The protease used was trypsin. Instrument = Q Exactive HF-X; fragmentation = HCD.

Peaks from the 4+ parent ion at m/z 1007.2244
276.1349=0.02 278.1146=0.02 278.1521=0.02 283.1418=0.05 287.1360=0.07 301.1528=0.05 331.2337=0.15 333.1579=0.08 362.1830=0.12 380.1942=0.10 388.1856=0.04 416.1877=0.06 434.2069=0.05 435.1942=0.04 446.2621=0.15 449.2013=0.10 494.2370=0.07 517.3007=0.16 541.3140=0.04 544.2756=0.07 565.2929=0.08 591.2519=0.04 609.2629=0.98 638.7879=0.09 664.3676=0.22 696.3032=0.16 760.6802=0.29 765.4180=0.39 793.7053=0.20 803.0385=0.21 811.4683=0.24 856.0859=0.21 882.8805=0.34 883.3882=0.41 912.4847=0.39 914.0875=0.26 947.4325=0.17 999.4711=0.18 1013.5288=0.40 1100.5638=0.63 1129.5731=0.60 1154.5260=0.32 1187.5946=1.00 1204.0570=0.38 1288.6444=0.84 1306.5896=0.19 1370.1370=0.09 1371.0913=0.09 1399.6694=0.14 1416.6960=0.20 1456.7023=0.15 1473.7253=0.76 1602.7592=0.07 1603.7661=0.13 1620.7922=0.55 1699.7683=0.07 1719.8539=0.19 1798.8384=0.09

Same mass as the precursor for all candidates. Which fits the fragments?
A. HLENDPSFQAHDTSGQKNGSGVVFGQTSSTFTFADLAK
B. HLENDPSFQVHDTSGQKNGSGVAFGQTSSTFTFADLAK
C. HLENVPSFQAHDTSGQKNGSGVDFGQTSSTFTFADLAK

A

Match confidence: 99%
Fragment matches: int. FQ (276.1349), int. GQT (287.1360), int. GSGV (301.1528), y3 (331.2337), int. FGQ (333.1579), b3-18 (362.1830), b3 (380.1942), int. SFQA (434.2069), y4 (446.2621), b4 (494.2370), y5 (517.3007), b5-18 (591.2519), b5 (609.2629), b11(2+) (638.7879), y6 (664.3676), b12(2+) (696.3032), y7 (765.4180), b16(2+) (882.8805), b16(2+) 13C (883.3882), y8 (912.4847), y9 (1013.5288), y10 (1100.5638), y11 (1187.5946), y12 (1288.6444), y13-17 (1399.6694), y13 (1416.6960), y14-17 (1456.7023), y14 (1473.7253), y15-17 (1603.7661), y15 (1620.7922), y16 (1719.8539)